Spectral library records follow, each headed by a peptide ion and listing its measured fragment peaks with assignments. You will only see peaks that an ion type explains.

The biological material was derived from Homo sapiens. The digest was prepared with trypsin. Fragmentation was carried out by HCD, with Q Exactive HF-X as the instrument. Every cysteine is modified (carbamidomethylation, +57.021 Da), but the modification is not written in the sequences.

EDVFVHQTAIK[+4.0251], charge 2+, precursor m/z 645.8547
219.150 20 internal-VF-CO
227.066 28 b2-H2O
245.077 100 b2
247.145 14 internal-VF
264.222 16 y2
266.125 16 internal-HQ
326.136 16 b3-H2O
344.146 58 b3
351.216 21 y6++
436.309 23 y4
438.209 14 internal-HQTA
474.286 18 y8++
491.214 16 b4
523.818 20 y9++
564.368 30 y5
636.850 23 p-H2O++
701.426 95 y6
727.345 14 b6
800.496 54 y7
947.562 59 y8
1009.474 20 b9-H2O
1027.480 16 b9
Confidence: 99%